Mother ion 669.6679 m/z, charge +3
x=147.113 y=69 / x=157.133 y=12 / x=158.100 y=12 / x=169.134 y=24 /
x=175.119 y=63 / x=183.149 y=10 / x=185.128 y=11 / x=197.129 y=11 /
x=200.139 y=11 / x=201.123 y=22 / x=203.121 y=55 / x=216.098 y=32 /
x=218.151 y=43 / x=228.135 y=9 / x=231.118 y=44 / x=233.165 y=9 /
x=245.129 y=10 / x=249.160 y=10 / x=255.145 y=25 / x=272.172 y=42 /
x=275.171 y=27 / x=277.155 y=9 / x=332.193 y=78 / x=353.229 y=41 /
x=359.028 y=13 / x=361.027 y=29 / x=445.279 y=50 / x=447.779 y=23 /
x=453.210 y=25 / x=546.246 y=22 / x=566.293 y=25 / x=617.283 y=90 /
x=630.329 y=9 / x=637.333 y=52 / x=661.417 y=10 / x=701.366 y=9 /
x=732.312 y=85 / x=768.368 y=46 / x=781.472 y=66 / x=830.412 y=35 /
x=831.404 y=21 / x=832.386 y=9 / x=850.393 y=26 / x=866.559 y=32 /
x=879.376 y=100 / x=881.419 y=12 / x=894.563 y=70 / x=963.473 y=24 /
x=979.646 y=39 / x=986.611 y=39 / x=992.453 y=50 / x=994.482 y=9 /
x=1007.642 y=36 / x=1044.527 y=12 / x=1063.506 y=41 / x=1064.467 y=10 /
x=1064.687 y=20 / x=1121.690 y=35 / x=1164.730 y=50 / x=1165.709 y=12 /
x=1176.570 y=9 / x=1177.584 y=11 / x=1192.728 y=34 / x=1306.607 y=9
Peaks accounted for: 175.119: y1, 453.210: y3, 566.293: y4, 637.333: y5, 768.368: y6, 1044.527: y8, 216.098: b2, 850.393: b7, 963.473: b8, 832.386: b7-18
Proposed peptide: NTDIDKYIYLMALYDR
Posterior probability: 99%
Chemical formula: C91H139N21O28S; Explained intensity: 16%; Bonds covered: 8 of 15; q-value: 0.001; Order taken from the database: N1-T2, D3-Y7, Y9-L10, Y14-D15
Further peaks fit a co-eluting peptide: MVVTGAAAEIALFDAC(cam)NPR [z=3] - 231.118: b2, 272.172: y2, 546.246: y4, 617.283: y5, 630.329: b7, 701.366: b8, 732.312: y6, 830.412: b9, 879.376: y7, 1063.506: y9

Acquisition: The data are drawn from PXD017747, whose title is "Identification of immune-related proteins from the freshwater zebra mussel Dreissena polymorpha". Material from Dreissena polymorpha was analysed. Digestion was done with trypsin. Mass spectrometer: Q Exactive HF.